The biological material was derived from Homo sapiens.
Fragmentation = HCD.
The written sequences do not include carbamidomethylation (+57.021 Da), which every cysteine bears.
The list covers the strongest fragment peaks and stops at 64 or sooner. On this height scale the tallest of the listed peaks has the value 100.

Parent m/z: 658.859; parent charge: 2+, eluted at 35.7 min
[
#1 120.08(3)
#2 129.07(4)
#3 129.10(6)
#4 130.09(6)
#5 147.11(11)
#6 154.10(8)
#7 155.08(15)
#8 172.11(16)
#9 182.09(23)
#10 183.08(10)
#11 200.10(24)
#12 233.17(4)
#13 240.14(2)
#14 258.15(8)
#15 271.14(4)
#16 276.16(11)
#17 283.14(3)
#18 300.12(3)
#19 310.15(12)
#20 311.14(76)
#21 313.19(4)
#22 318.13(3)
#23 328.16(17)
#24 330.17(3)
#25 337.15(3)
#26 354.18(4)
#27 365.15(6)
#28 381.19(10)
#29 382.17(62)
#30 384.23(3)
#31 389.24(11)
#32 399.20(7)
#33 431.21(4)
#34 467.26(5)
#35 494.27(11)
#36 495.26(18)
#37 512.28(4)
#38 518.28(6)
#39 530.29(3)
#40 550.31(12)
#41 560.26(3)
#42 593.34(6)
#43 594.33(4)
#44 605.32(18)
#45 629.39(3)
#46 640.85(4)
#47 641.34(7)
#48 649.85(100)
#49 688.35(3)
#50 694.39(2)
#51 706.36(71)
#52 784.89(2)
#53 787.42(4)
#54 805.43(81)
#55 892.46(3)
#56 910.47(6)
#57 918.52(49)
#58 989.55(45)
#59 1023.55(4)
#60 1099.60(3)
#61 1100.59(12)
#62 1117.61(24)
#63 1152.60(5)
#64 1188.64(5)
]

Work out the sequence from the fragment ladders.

The 2+ precursor ion, m/z 658.859, has neutral mass 1315.703 Da.

y series, read from the C-terminus, beginning at water plus a proton (19.018):
y1 147.11: +128.09 = K
y2 276.16: +129.05 = E
y3 389.24: +113.08 = L/I
y4 518.28: +129.04 = E
y5 605.32: +87.04 = S
y6 706.36: +101.04 = T
y7 805.43: +99.07 = V
y8 918.52: +113.09 = L/I
y9 989.55: +71.03 = A
y10 1117.61: +128.06 = Q
y11 1188.64: +71.03 = A
Interval from the last y ion to the full peptide (MH+): 128.07 = Q

With a proton (1.007) as the starting point, the b ladder from the N-terminus reads:
b2 200.10: +199.09 = possibly A + Q
b3 328.16: +128.06 = Q
b4 399.20: +71.04 = A
b5 512.28: +113.08 = L/I

matched_peptide = QAQALVTSELEK; calculated_mass = 1315.698 Da. The mass differences alone cannot distinguish L from I.

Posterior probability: 99%
Ion assignments: 129.10 = y1-H2O, 130.09 = y1-NH3, 147.11 = y1, 172.11 = a2, 182.09 = b2-H2O, 183.08 = b2-NH3, 200.10 = b2, 258.15 = y2-H2O, 271.14 = internal AQA, 276.16 = y2, 300.12 = internal TSE-H2O, 310.15 = b3-H2O, 311.14 = b3-NH3, 313.19 = internal QAL, 318.13 = internal TSE, 328.16 = b3, 330.17 = internal SEL, 381.19 = b4-H2O, 382.17 = b4-NH3, 384.23 = internal AQAL, 389.24 = y3, 399.20 = b4, 431.21 = internal TSEL, 494.27 = b5-H2O, 495.26 = b5-NH3, 512.28 = b5, 518.28 = y4, 550.31 = y10-H2O^2, 593.34 = b6-H2O, 605.32 = y5, 649.85 = prec-H2O^2, 688.35 = y6-H2O, 694.39 = b7-H2O, 706.36 = y6, 787.42 = y7-H2O, 805.43 = y7, 910.47 = b9-H2O, 918.52 = y8, 989.55 = y9, 1023.55 = b10-H2O, 1099.60 = y10-H2O, 1100.59 = y10-NH3, 1117.61 = y10, 1152.60 = b11-H2O, 1188.64 = y11